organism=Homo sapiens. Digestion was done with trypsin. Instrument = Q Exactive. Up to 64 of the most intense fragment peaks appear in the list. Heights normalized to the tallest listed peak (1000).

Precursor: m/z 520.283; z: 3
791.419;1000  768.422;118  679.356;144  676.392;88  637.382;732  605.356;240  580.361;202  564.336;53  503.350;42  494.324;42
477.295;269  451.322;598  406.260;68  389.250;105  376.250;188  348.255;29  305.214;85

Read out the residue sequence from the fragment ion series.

Precursor: m/z 520.283; charge: 3+; neutral mass: 1557.827 Da.

y series, reading in from the C-terminus, initial value water plus a proton (19.018):
y1 451.322: +432.304 = K(+304.21)
y2 580.361: +129.039 = E
y3 637.382: +57.021 = G
y4 768.422: +131.040 = M
From the last y ion to the intact peptide (MH+): 790.41 = an open gap

b-ion ladder, read starting at the N-terminus, from a single proton (1.007):
b1 376.250: +375.243 = A with the terminal +304.21
b2 477.295: +101.045 = T
b3 605.356: +128.061 = Q
b4 676.392: +71.036 = A
b5 791.419: +115.027 = D

[TMTpro]-ATQADMGEK[TMTpro] is the matched peptide, and its calculated mass is 1557.832 Da.

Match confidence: 99%
Labelled peaks: [(451.322, "y(1) +K[TMTpro]"), (580.361, "y(2) +E"), (637.382, "y(3) +G"), (768.422, "y(4) +M"), (376.250, "b(1) +[TMTpro]-A"), (477.295, "b(2) +T"), (605.356, "b(3) +Q"), (676.392, "b(4) +A"), (791.419, "b(5) +D"), (348.255, "a(1)"), (305.214, "cleaved tag")]